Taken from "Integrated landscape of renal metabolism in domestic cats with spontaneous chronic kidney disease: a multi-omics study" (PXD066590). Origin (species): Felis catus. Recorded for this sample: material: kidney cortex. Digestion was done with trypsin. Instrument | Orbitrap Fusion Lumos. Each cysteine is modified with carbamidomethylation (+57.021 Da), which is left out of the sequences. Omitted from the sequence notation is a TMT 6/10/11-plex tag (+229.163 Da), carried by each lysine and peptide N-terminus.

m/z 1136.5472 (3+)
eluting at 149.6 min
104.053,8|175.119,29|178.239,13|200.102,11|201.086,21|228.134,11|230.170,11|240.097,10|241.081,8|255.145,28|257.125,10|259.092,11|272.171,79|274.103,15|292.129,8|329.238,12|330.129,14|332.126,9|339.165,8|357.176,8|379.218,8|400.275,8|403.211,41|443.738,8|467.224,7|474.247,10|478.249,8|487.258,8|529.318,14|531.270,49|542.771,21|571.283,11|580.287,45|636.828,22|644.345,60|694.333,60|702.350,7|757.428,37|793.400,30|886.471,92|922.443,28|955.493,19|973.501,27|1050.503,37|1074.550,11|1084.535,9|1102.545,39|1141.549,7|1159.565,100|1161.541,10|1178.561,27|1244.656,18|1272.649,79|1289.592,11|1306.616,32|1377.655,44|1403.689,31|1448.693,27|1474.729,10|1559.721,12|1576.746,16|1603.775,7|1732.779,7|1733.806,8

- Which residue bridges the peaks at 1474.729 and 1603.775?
  The residue mass of glutamate (E) is 129.043, which matches the gap of 129.046.

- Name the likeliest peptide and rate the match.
  VAEDLESEGLMAEEVQAAQQQEVYGAMPR, secure, 99%

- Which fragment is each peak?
  immonium M = 104.053, y(1) = 175.119, QA internal = 200.102, AE internal = 201.086, VQ internal = 228.134, tag ion = 230.170, EE-H2O internal = 241.081, y(2)-NH3 = 255.145, QQ internal = 257.125, EE internal = 259.092, y(2) = 272.171, SEG internal = 274.103, YGA internal = 292.129, b(1) = 329.238, AEE internal = 330.129, MAE internal = 332.126, EVQ-H2O internal = 339.165, EVQ internal = 357.176, b(2) = 400.275, y(3) = 403.211, y(4) = 474.247, b(3) = 529.318, y(5) = 531.270, b(4) = 644.345, y(6) = 694.333, b(5) = 757.428, y(7) = 793.400, b(6) = 886.471, y(8) = 922.443, b(7)-H2O = 955.493, b(7) = 973.501, y(9) = 1050.503, a(8) = 1074.550, b(8)-H2O = 1084.535, b(8) = 1102.545, b(9)-H2O = 1141.549, b(9) = 1159.565, y(10)-NH3 = 1161.541, y(10) = 1178.561, a(10) = 1244.656, b(10) = 1272.649, y(11)-NH3 = 1289.592, y(11) = 1306.616, y(12) = 1377.655, b(11) = 1403.689, y(13) = 1448.693, b(12) = 1474.729, y(14)-NH3 = 1559.721, y(14) = 1576.746, b(13) = 1603.775

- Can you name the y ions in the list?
  y1, y2, y3, y4, y5, y6, y7, y8, y9, y10, y11, y12, y13 and y14.

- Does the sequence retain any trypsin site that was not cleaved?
  Count: 0.